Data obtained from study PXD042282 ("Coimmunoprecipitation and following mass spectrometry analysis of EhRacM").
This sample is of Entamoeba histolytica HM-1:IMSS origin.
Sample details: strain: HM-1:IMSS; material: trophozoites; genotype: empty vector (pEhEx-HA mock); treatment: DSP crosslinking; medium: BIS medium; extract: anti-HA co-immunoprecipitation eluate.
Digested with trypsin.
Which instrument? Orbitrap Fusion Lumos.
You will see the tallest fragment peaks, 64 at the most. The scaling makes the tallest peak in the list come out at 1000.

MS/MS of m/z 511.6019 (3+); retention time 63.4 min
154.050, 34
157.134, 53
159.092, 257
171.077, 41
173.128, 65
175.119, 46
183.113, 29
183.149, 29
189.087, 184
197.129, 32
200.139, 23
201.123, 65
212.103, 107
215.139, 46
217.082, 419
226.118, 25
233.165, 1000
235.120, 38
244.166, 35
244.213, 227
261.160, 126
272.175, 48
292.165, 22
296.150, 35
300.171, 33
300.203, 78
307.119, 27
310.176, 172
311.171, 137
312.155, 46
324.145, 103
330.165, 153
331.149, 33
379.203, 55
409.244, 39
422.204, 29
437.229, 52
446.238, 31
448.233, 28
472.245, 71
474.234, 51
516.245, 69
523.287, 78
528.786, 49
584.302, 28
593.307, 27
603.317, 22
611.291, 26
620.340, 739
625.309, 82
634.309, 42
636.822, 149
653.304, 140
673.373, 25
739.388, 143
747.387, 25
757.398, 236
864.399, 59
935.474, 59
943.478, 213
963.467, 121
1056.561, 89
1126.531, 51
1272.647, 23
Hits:
1) FISEIWHPNVYK (firm, 99%)
Modified residues: none
Chemical formula: C75H105N17O18
Calculated mass: 1531.7823 Da
Backbone bonds with an ion: 9 of 11
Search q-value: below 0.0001
Source protein: E2 ubiquitin-conjugating enzyme (EHI_048700, C4M2Y3)
Protein positions: 73-84
Species: Entamoeba histolytica
Measured neutral mass: 1531.784 Da
Order taken from the database: F1-I2, Y11-K12
Peak assignments:
- y2, 310.176
- y3, 409.244
- y4, 523.287
- y5, 620.340
- y6, 757.398
- y6(2+), 379.203
- y7, 943.478
- y7(2+), 472.245
- y8, 1056.561
- y8(2+), 528.786
- y9(2+), 593.307
- y10, 1272.647
- y10(2+), 636.822
- b2, 261.160
- y2-H2O, 292.165
- y5-NH3, 603.317
- y9-H2O(2+), 584.302
- a2, 233.165
- internal IS-CO, 173.128
- internal IS-H2O, 183.113
- internal SE-CO, 189.087
- internal IS, 201.123
- internal PN, 212.103
- internal SE, 217.082
- internal HP, 235.120
- internal IW-CO, 272.175
- internal WH-CO, 296.150
- internal IW, 300.171
- internal PNV, 311.171
- internal ISE-H2O, 312.155
- internal WH, 324.145
- internal ISE, 330.165
- internal IWH, 437.229
- internal HPNV, 448.233
- internal PNVY, 474.234
- internal SEIW, 516.245
- W immonium, 159.092